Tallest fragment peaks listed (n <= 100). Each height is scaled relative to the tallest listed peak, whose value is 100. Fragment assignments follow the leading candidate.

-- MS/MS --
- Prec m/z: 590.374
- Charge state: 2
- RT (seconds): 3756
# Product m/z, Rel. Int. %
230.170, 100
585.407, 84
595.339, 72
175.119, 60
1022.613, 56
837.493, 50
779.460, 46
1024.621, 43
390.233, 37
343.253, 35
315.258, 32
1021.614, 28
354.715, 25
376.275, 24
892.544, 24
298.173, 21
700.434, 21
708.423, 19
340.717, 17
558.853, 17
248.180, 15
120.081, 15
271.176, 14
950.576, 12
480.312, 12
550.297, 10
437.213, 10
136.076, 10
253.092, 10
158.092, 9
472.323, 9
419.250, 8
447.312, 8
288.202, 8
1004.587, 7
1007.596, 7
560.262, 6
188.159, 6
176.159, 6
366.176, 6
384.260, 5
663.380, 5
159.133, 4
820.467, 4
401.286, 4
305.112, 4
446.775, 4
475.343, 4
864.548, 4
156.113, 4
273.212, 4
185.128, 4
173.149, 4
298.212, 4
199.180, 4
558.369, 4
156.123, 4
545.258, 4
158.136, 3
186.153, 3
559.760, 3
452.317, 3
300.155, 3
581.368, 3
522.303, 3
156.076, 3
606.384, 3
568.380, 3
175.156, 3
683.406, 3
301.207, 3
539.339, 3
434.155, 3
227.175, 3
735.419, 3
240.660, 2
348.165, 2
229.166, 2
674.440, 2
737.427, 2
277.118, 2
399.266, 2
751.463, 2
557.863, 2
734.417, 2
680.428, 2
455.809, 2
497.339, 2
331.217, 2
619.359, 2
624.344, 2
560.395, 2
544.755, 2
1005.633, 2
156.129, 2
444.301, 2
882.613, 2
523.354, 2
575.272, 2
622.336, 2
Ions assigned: {"175.119": "y1 +R", "288.202": "y2 +L", "401.286": "y3 +L", "472.323": "y4 +A", "585.407": "y5 +I", "700.434": "y6 +D", "837.493": "y7 +H", "419.250": "y7^2", "343.253": "b1 +[+229.1629]-I", "480.312": "b2 +H", "595.339": "b3 +D", "708.423": "b4 +I", "354.715": "b4^2", "779.460": "b5 +A", "390.233": "b5^2", "892.544": "b6 +L", "446.775": "b6^2", "1005.633": "b7 +L", "158.092": "y1-NH3", "271.176": "y2-NH3", "384.260": "y3-NH3", "568.380": "y5-NH3", "683.406": "y6-NH3", "820.467": "y7-NH3", "315.258": "a1", "452.317": "a2", "680.428": "a4", "751.463": "a5", "864.548": "a6", "581.368": "precursor-H2O^2", "185.128": "int(IA)", "199.180": "int(LL-CO)", "227.175": "int(LL)", "253.092": "int(HD)", "298.212": "int(IAL)", "300.155": "int(DIA)", "366.176": "int(HDI)", "437.213": "int(HDIA)", "230.170": "whole tag"}
Best candidate: [+229.1629]-IHDIALLR - high
Modified residues: a TMT 6/10/11-plex tag on the N-terminus; Monoisotopic mass: 1178.7338 Da; Explained intensity: 63%; Bonds covered: 7 of 7; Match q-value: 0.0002; Order not fixed by the main ion series: none

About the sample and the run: The material is from Drosophila melanogaster. Experimental condition: run type: fraction series; strain: w1118; material: thorax (skeletal muscle), male; mixed conditions: age 1 week and 8 weeks; fraction: 2. Proteolysis: trypsin. Instrument = Orbitrap Fusion; fragmentation = HCD.